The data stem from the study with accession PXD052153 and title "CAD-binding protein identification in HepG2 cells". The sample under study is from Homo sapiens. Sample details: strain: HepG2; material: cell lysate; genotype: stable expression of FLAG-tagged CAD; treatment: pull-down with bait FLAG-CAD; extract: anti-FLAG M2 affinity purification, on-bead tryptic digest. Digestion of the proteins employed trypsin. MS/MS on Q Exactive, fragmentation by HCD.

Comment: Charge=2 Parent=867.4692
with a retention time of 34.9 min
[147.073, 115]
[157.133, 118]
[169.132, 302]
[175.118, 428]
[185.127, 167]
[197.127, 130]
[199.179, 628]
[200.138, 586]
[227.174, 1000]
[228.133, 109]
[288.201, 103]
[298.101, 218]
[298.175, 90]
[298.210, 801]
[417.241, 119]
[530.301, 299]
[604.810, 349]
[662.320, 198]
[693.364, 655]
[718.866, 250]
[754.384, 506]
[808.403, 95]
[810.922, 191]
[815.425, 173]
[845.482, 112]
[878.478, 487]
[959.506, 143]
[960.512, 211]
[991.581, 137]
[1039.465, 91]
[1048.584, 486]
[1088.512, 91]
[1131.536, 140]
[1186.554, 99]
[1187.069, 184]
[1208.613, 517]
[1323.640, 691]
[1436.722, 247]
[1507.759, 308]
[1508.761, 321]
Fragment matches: 157.133 (int(LA-CO)) | 175.118 (y1) | 185.127 (int(LA)) | 199.179 (a2) | 227.174 (b2) | 288.201 (y2) | 298.210 (b3) | 530.301 (y4) | 604.810 (y9²⁺) | 662.320 (y10²⁺) | 693.364 (y5) | 718.866 (y11²⁺) | 754.384 (y12²⁺) | 810.922 (y13²⁺) | 878.478 (y6) | 1048.584 (y8) | 1208.613 (y9) | 1323.640 (y10) | 1436.722 (y11) | 1507.759 (y12) | 1508.761 (y12 iso1)
Call: ILALDC[+57.0215]GLK[+57.0215]YNQIR (prob. 0.90)
Modifications: carbamidomethylation on C6 and carbamidomethylation on K9
Error: -3.2 ppm
Intensity explained: 74%
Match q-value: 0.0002
Protein match: Multifunctional protein CAD (CAD, P27708)
Residues: 178-191
Protein's organism: Homo sapiens
Order not shown by the fragments: G7-L8, N11-Q12